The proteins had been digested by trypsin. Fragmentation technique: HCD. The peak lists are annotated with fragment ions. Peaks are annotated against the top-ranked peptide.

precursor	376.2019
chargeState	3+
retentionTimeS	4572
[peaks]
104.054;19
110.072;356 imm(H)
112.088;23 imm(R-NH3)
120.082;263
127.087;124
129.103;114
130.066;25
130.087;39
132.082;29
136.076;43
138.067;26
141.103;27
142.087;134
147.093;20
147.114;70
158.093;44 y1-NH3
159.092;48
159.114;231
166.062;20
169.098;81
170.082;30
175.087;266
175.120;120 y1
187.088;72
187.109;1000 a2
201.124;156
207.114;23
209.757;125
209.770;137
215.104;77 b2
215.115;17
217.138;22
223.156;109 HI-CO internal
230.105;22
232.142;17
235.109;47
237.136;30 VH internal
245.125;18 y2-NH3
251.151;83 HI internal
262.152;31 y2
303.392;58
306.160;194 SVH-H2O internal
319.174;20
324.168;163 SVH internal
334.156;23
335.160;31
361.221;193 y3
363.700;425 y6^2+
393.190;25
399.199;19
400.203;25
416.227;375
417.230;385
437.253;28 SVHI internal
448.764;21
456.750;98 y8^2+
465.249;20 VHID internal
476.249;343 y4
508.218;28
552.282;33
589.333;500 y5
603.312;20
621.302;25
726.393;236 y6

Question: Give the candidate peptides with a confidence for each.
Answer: DVSVHIDVSR, probability 0.99

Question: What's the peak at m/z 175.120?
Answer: At m/z 175.120 the ion is y1, which denotes the last residue (R), charge 1+.

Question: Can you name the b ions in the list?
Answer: b2.